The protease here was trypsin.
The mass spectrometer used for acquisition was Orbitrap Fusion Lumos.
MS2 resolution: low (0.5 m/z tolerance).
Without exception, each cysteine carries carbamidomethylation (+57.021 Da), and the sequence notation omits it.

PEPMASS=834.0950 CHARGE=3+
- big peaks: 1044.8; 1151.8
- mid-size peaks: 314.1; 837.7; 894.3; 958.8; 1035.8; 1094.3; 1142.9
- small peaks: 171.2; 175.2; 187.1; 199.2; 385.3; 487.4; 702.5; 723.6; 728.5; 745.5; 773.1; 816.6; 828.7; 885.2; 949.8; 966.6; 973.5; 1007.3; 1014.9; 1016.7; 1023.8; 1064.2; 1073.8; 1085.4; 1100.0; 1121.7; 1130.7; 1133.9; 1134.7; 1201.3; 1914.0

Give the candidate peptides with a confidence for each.
  VVDVGDEIEVMILDIDEERRR | 99%

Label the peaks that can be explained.
175.2 -> y_1; 487.4 -> y_3; 745.5 -> y_5; 973.5 -> y_7; 723.6 -> y_11++; 773.1 -> y_12++; 837.7 -> y_13++; 894.3 -> y_14++; 958.8 -> y_15++; 1044.8 -> y_17++; 1094.3 -> y_18++; 1151.8 -> y_19++; 1201.3 -> y_20++; 199.2 -> b_2; 314.1 -> b_3; 728.5 -> y_5-NH3; 885.2 -> y_14-H2O++; 949.8 -> y_15-H2O++; 1035.8 -> y_17-H2O++; 1142.9 -> y_19-H2O++; 171.2 -> a_2; 385.3 -> a_4; 1085.4 -> b_19++ or y_18-H2O++

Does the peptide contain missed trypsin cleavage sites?
2: after R19 and R20.

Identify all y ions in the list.
y1, y3, y5, y7, y11, y12, y13, y14, y15, y17, y18, y19 and y20.

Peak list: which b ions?
b2 and b3.

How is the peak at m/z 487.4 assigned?
m/z 487.4 is due to y_3, that is, the last 3 residues (RRR), charge 1+.